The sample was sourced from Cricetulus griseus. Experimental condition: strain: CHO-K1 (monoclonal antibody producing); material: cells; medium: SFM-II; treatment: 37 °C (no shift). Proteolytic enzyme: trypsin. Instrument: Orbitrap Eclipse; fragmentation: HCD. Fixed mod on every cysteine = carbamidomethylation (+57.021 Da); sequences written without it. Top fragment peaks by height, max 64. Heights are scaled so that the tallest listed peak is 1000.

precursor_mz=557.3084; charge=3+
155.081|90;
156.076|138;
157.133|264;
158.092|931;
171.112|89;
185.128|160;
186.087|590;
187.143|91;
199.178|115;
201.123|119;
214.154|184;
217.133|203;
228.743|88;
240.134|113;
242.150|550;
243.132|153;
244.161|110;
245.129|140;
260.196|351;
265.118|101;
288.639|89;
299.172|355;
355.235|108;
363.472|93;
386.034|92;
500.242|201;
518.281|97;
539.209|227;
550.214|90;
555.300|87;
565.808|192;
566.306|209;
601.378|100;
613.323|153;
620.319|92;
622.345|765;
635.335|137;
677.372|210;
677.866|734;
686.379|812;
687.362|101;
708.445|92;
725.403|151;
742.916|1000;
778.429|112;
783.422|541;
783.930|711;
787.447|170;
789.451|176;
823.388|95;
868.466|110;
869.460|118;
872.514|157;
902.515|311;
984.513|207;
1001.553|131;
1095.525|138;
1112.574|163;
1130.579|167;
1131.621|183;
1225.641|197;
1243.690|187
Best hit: NALQLEVDRLEELK
Certainty: very high
Molecular formula: C72H124N20O25
Theoretical neutral mass: 1668.9046 Da
Share of listed intensity explained: 58%
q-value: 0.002
Measured neutral mass: 1668.903 Da
Order not fixed by the main ion series: V7-L10, L13-K14
Peak labels:
155.081|90 = unknown;
156.076|138 = unknown;
157.133|264 = AL-CO internal;
158.092|931 = a2;
171.112|89 = unknown;
185.128|160 = AL internal;
186.087|590 = b2;
187.143|91 = unknown;
199.178|115 = unknown;
201.123|119 = unknown;
214.154|184 = LQ-CO internal;
217.133|203 = unknown;
228.743|88 = unknown;
240.134|113 = unknown;
242.150|550 = LQ internal;
243.132|153 = LE internal;
244.161|110 = unknown;
245.129|140 = unknown;
260.196|351 = y2;
265.118|101 = unknown;
288.639|89 = unknown;
299.172|355 = b3;
355.235|108 = LQL internal;
363.472|93 = unknown;
386.034|92 = unknown;
500.242|201 = EVDR internal;
518.281|97 = y4;
539.209|227 = unknown;
550.214|90 = unknown;
555.300|87 = unknown;
565.808|192 = y9++;
566.306|209 = y9++ 13C;
601.378|100 = unknown;
613.323|153 = unknown;
620.319|92 = unknown;
622.345|765 = y10++;
635.335|137 = unknown;
677.372|210 = y11-H2O++;
677.866|734 = y11-NH3++;
686.379|812 = y11++;
687.362|101 = unknown;
708.445|92 = unknown;
725.403|151 = unknown;
742.916|1000 = y12++;
778.429|112 = y13++;
783.422|541 = unknown;
783.930|711 = unknown;
787.447|170 = unknown;
789.451|176 = unknown;
823.388|95 = unknown;
868.466|110 = unknown;
869.460|118 = unknown;
872.514|157 = unknown;
902.515|311 = unknown;
984.513|207 = unknown;
1001.553|131 = y8;
1095.525|138 = unknown;
1112.574|163 = y9-H2O;
1130.579|167 = unknown;
1131.621|183 = unknown;
1225.641|197 = unknown;
1243.690|187 = y10